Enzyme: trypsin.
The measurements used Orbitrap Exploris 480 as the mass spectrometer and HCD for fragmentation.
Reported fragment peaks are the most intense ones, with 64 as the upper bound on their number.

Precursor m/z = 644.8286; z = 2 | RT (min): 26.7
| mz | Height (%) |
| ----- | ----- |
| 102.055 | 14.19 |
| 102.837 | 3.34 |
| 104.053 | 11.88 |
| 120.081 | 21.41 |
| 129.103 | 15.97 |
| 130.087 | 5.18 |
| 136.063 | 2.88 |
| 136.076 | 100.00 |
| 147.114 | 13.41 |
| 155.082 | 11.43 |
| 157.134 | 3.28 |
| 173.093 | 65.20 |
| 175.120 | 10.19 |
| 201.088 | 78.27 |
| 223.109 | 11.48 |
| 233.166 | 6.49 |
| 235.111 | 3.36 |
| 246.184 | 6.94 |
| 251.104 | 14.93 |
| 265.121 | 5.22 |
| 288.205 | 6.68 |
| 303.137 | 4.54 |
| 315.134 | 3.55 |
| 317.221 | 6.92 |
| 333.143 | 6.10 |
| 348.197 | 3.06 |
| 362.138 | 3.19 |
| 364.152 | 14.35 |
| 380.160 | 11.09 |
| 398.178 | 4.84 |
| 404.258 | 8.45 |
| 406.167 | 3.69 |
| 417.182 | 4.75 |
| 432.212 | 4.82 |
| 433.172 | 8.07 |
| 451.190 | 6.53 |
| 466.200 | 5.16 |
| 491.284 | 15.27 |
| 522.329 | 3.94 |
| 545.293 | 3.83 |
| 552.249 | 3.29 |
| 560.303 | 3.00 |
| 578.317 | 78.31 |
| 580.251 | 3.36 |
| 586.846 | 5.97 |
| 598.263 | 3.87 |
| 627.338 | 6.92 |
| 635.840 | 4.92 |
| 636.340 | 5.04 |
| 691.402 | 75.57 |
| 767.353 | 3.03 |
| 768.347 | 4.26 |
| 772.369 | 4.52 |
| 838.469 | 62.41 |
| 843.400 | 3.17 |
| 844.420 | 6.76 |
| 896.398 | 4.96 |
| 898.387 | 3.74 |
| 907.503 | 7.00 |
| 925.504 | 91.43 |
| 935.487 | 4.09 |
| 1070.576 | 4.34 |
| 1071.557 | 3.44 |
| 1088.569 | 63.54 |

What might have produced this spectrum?
AEYSFISSSAVK (99%)

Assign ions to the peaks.
102.055,immonium E
120.081,immonium F
129.103,y1-H2O
130.087,y1-NH3
136.076,immonium Y
147.114,y1
173.093,a2
201.088,b2
223.109,int(YS-CO)
246.184,y2
251.104,int(YS)
317.221,y3
333.143,int(SSSA)
348.197,int(SFI)
364.152,b3
433.172,b4-H2O
491.284,y5
560.303,y6-H2O
578.317,y6
691.402,y7
838.469,y8
925.504,y9
1088.569,y10

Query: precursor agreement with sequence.
The calculated m/z is 644.8246, so the error is +6.2 ppm.

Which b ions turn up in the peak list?
b2 and b3.

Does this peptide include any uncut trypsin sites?
The peptide contains none.

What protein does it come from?
Phosphopantetheine adenylyltransferase (coaD, A0A1M6KGP6, Desulfofundulus thermosubterraneus), residues 121 to 132.